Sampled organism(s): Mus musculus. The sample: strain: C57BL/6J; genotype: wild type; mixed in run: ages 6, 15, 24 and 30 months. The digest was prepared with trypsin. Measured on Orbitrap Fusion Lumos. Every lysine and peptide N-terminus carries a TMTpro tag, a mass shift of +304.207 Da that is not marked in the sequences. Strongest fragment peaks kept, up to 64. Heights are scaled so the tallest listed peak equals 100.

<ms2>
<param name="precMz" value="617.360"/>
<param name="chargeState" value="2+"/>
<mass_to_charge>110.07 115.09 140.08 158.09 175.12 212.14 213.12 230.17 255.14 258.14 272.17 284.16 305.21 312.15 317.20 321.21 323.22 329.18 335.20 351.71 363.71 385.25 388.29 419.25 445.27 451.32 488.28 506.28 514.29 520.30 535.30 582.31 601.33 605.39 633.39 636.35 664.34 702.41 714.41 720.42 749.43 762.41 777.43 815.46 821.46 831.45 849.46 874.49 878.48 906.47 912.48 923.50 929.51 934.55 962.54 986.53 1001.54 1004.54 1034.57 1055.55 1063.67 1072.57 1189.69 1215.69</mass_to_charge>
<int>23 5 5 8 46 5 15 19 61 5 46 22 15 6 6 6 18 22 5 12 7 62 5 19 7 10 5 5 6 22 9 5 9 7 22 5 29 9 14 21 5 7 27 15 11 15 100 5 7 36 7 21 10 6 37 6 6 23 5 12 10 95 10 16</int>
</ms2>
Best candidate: NTISEIPR
Estimated confidence: 0.99
PTMs: only the fixed ones | Molecular formula: C47[13C]7H93N13[15N]2O17 | Monoisotopic mass: 1232.7049 Da | Explained intensity: 49% | Order taken from the database: none
Annotated peaks: 158.09 is y1-NH3, 175.12 is y1, 255.14 is y2-NH3, 272.17 is y2, 305.21 is intact tag, 385.25 is y3, 419.25 is b1, 514.29 is y4, 520.30 is b2, 601.33 is y5, 605.39 is a3, 633.39 is b3, 702.41 is b4-H2O, 714.41 is y6, 720.42 is b4, 815.46 is y7, 821.46 is a5, 831.45 is b5-H2O, 849.46 is b5, 934.55 is a6, 962.54 is b6